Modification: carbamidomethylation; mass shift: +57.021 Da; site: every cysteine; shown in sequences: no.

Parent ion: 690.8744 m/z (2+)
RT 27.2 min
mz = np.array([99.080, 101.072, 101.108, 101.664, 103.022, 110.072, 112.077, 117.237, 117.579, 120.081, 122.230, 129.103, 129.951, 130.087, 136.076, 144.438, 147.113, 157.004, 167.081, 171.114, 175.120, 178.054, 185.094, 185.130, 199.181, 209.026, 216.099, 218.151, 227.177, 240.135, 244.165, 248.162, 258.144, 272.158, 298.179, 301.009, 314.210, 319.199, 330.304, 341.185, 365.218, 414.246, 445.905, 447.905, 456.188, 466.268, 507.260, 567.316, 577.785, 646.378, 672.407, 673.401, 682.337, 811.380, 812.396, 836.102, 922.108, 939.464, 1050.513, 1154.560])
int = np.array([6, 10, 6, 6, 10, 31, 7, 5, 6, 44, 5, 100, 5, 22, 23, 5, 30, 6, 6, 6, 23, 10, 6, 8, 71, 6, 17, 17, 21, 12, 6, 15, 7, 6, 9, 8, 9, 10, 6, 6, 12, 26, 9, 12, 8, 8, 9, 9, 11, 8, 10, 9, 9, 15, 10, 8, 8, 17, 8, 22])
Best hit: LISQKEDTTFAK [confident]
Mods: none | Formula: C61H101N15O21 | Calculated mass: 1379.7296 Da | Cleavages seen: 10 of 11
Assigned peaks:
* 101.072 = immonium Q
* 101.108 = immonium K
* 120.081 = immonium F
* 129.103 = y1-H2O
* 130.087 = y1-NH3
* 147.113 = y1
* 199.181 = a2
* 218.151 = y2
* 227.177 = b2
* 314.210 = b3
* 365.218 = y3
* 466.268 = y4
* 567.316 = y5
* 577.785 = y10++
* 682.337 = y6
* 811.380 = y7
* 939.464 = y8
* 1050.513 = y9-NH3
* 1154.560 = y10

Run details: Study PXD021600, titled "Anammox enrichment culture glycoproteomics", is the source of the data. Species in the dataset: Candidatus Kuenenia stuttgartensis and Candidatus Brocadia sapporoensis. Recorded for this sample: material: enrichment culture biomass. Proteolysis: trypsin. Instrument and fragmentation method: Q Exactive, HCD.